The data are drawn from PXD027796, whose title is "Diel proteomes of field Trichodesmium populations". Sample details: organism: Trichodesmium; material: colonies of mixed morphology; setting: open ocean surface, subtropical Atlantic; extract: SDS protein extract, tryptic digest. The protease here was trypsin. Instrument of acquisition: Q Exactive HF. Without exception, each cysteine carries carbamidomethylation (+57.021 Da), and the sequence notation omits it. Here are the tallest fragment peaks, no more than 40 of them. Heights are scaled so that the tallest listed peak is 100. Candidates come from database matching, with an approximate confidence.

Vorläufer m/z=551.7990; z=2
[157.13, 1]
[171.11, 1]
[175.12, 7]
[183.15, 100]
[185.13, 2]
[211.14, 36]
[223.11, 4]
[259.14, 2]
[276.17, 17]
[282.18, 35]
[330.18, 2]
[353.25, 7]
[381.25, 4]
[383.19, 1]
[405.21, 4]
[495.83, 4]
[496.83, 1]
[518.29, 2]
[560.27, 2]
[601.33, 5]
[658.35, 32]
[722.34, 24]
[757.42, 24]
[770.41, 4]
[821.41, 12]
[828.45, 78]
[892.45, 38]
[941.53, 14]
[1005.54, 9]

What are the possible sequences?
- PIAVGM[+15.9949]IETR, high

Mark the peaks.
y(1) (175.12), y(2) (276.17), y(3) (405.21), y(4) (518.29), y(6) (722.34), y(7) (821.41), y(8) (892.45), y(9) (1005.54), b(2) (211.14), b(3) (282.18), b(4) (381.25), y(2)-NH3 (259.14), y(5)-CH4SO (601.33), y(6)-CH4SO (658.35), y(7)-CH4SO (757.42), y(8)-CH4SO (828.45), y(9)-CH4SO (941.53), a(2) (183.15), a(4) (353.25), int(IA-CO) (157.13), int(AV) (171.11), int(IA) (185.13)

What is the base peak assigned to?
That's a(2) at m/z 183.15, in other words the first 2 residues (PI), charge 1+, minus CO.

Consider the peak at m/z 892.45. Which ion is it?
The identity of the m/z 892.45 peak is y(8): the last 8 residues (AVGMIETR), charge 1+.